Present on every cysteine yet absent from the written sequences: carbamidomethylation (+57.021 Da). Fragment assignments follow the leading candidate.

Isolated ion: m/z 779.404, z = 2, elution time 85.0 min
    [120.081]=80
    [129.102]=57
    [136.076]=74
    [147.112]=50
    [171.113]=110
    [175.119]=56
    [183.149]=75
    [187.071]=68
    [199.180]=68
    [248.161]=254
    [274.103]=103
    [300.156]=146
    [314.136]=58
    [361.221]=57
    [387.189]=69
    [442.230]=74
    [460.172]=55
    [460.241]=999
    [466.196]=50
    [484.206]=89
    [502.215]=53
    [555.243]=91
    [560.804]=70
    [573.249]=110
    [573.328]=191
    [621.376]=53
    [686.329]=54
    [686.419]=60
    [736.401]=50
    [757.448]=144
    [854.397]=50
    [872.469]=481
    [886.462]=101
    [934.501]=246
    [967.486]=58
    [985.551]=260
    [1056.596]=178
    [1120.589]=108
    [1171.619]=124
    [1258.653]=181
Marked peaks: y1 = 147.112 | y2 = 248.161 | y4 = 460.241 | y5 = 573.328 | y6 = 686.419 | y7 = 757.448 | y8 = 872.469 | y9 = 985.551 | y10 = 1056.596 | y11 = 1171.619 | y12 = 1258.653 | b2 = 171.113 | b3 = 300.156 | b4 = 387.189 | b5 = 502.215 | b6 = 573.249 | b7 = 686.329 | y1-H2O = 129.102 | y4-H2O = 442.230 | b5-H2O = 484.206 | b6-H2O = 555.243 | b9-H2O = 854.397 | b10-H2O = 967.486 | int GE = 187.071 | int GES = 274.103 | int PDT = 314.136
Candidate: LGESDAIDALLPDTK (99%)
PTMs: none; Formula: C67H112N16O26; Calculated mass: 1556.7934 Da; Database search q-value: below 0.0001; Source protein: Neuronal calcium sensor 1 (KIW84_062087, A0A9D4W5Z4); Protein positions: 565-579; Species: Pisum sativum; Observed mass: 1556.793 Da

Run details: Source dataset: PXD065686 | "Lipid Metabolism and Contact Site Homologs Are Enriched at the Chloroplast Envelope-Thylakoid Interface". The sample was taken from Lathyrus oleraceus. The proteins were cleaved with trypsin. Which instrument? Orbitrap Eclipse.